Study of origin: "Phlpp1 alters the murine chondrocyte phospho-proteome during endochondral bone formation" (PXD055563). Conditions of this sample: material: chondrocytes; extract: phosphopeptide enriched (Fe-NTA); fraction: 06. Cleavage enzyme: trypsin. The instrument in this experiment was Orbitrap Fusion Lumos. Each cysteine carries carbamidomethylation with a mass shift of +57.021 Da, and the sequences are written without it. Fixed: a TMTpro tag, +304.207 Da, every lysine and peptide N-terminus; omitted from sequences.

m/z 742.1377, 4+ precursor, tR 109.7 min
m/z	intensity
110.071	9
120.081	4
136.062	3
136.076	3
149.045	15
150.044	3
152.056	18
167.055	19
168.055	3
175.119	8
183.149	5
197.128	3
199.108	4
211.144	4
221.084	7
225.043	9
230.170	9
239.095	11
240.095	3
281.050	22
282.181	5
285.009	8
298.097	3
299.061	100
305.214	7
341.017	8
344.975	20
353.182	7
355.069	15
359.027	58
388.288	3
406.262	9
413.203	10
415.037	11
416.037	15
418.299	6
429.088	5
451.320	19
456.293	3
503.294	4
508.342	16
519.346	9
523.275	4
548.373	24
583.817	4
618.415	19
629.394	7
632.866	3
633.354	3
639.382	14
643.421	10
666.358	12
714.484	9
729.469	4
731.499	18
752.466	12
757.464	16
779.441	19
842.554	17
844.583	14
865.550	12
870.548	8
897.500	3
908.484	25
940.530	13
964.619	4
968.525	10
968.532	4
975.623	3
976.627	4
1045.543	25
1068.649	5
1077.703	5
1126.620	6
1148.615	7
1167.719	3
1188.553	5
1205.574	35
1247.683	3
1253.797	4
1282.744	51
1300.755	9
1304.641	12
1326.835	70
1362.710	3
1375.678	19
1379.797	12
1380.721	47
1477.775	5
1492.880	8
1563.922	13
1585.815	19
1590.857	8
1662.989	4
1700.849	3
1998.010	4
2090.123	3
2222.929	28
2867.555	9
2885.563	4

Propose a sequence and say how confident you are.
RLS(+79.97)NLPTVDPIAVCHELYNTIR (0.99)

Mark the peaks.
175.119 y(1); 503.294 y(4); 666.358 y(5); 779.441 y(6); 908.484 y(7); 1045.543 y(8); 523.275 y(8)++; 1205.574 y(9); 1304.641 y(10); 1375.678 y(11); 1585.815 y(13); 1700.849 y(14); 1998.010 y(17); 968.525 b(5); 583.817 b(7)++; 633.354 b(8)++; 1380.721 b(9); 1477.775 b(10); 1590.857 b(11); 1188.553 y(9)-NH3; 643.421 b(3)-H3PO4; 757.464 b(4)-H3PO4; 870.548 b(5)-H3PO4; 1068.649 b(7)-H3PO4; 1148.615 b(7)-H2O; 1167.719 b(8)-H3PO4; 1247.683 b(8)-H2O; 1282.744 b(9)-H3PO4; 1362.710 b(9)-H2O; 1379.797 b(10)-H3PO4; 1492.880 b(11)-H3PO4; 1563.922 b(12)-H3PO4; 1662.989 b(13)-H3PO4; 940.530 a(5); 282.181 int. PIA; 413.203 int. PTVD; 110.071 imm H; 136.076 imm Y; 305.214 tag ion